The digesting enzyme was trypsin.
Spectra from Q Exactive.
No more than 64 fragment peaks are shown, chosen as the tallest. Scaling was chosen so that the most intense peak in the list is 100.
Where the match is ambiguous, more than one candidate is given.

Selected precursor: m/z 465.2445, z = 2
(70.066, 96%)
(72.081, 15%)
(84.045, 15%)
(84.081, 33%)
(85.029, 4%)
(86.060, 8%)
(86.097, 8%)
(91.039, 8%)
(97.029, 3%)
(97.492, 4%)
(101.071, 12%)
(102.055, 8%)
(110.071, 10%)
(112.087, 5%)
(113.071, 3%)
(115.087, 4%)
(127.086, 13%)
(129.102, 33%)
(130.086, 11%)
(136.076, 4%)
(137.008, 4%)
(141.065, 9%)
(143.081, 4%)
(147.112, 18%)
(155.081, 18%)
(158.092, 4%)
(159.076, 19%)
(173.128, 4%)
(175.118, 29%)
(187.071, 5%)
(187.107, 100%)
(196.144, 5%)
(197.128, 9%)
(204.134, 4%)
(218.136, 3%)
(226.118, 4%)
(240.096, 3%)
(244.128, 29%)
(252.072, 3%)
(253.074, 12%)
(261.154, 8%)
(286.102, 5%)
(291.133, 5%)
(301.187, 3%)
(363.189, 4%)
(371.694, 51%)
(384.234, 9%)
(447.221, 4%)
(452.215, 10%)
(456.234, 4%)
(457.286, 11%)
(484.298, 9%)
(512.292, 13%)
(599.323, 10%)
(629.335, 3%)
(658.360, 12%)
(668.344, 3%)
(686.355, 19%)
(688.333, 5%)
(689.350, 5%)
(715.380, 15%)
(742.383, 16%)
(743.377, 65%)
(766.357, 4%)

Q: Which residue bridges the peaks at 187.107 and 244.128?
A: The gap amounts to 57.021; the matching residue is glycine (G) at residue mass 57.021.

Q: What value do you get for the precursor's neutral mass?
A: Neutral mass: 928.474 Da; formula: (m/z − 1.00728) × 2.

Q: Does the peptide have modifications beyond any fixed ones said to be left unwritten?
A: Nope.

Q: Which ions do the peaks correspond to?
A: 187.11 = y2 +PA; 244.13 = y3 +G; 384.23 = b3 +RVQ; 512.29 = b4 +Q; 599.32 = b5 +S; 686.36 = b6 +S; 743.38 = b7 +G; 226.12 = y3-H2O; 668.34 = b6-H2O; 363.19 = b7-H2O 2+; 484.30 = a4; 658.36 = a6; 715.38 = a7; 456.23 = parent-H2O 2+; 127.09 = internal GP-CO; 155.08 = internal GP; 70.07 = P immonium; 72.08 = V immonium; 84.05 = Q-NH3 immonium; 101.07 = Q immonium; 112.09 = R-NH3 immonium

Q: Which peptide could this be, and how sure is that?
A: RVQQSSGPA, secure, 98%

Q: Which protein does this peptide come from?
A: Mitochondrial import inner membrane translocase subunit Tim10 (Timm10, P62074, Rattus norvegicus), residues 82 to 90; the same sequence is also encoded elsewhere (other genes: 1).

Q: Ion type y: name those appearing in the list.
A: y2 and y3.

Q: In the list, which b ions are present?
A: b3, b4, b5, b6 and b7.